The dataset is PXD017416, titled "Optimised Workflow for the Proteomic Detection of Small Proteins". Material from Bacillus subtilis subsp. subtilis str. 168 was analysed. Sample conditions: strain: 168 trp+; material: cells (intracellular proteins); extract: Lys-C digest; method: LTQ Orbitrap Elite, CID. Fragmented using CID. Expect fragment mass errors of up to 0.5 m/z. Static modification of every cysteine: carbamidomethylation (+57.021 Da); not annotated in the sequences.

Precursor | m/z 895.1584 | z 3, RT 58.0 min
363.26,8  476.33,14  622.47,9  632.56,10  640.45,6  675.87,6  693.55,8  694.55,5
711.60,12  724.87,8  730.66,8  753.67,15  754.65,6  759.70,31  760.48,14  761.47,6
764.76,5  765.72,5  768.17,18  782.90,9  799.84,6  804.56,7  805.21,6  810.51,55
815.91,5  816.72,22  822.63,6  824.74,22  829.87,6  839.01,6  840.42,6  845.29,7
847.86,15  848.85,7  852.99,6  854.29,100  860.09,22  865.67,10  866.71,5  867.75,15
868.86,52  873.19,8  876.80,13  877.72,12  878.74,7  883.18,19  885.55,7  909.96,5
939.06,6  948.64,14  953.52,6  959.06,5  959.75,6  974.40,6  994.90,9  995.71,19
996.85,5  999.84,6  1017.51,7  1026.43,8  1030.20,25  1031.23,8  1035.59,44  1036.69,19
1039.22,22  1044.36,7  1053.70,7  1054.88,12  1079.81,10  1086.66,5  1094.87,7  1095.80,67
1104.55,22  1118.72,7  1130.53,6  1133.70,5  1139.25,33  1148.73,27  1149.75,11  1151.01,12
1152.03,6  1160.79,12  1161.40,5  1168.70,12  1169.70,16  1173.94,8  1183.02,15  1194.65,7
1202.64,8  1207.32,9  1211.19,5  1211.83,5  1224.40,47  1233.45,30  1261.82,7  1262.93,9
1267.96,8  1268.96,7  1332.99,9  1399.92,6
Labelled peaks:
ion	m/z
y_3	363.26
y_4	476.33
y_6	632.56
b_14^2+	711.60
b_15^2+	768.17
b_16^2+	824.74
y_9	948.64
y_10	1035.59
y_10 13C	1036.69
b_21^2+	1054.88
b_22^2+	1104.55
y_11	1148.73
y_11 13C	1149.75
b_23^2+	1160.79
y_12	1261.82
y_13	1332.99
Proposed sequence: SNEVPRVLN(+0.98)GLGIAIISTSQGVLTDK isolated at M+1
P(correct): 80%
Not ruled out: SN(+0.98)EVPRVLN(+0.98)GLGIAIISTSQGVLTDK [10%]
Protein match: Small ribosomal subunit protein uS8 (rpsH, P12879)